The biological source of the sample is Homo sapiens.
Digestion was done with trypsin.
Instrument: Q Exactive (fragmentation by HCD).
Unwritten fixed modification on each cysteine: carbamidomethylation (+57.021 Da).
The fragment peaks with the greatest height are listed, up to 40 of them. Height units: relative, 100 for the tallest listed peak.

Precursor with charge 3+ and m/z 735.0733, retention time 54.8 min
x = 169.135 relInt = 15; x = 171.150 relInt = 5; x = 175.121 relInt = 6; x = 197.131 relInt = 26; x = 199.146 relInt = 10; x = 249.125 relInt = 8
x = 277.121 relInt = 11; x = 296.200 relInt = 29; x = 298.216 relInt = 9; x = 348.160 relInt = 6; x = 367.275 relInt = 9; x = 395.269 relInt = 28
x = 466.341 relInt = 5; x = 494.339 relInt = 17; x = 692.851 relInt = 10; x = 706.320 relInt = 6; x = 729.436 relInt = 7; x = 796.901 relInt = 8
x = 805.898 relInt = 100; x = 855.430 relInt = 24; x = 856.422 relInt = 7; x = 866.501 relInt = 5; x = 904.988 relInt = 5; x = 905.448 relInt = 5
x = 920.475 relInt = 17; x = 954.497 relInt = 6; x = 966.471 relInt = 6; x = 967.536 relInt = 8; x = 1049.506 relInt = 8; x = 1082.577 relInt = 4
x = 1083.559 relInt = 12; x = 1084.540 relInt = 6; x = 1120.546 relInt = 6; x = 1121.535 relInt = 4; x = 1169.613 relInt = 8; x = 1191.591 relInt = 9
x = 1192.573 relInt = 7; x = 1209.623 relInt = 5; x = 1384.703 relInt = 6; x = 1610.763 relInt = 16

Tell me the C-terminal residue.
Arginine (R)

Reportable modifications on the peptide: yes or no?
No.

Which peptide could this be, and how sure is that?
{"VPVVVVPEGSASDTHEQAILR": "99%"}

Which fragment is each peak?
a2 at 169.135 | int(VV-CO) at 171.150 | y1 at 175.121 | b2 at 197.131 | int(VV) at 199.146 | b3 at 296.200 | int(VVV) at 298.216 | a4 at 367.275 | b4 at 395.269 | a5 at 466.341 | b5 at 494.339 | y13++ at 692.851 | y6 at 729.436 | y15-H2O++ at 796.901 | y15++ at 805.898 | y16++ at 855.430 | y7 at 866.501 | y17++ at 904.988 | y18++ at 954.497 | y8 at 967.536 | y9 at 1082.577 | y10 at 1169.613 | y13 at 1384.703 | y15 at 1610.763

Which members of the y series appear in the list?
y1, y6, y7, y8, y9, y10, y13, y15, y16, y17 and y18.

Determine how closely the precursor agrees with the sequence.
The error is +15.2 ppm relative to the theoretical m/z of 735.0621.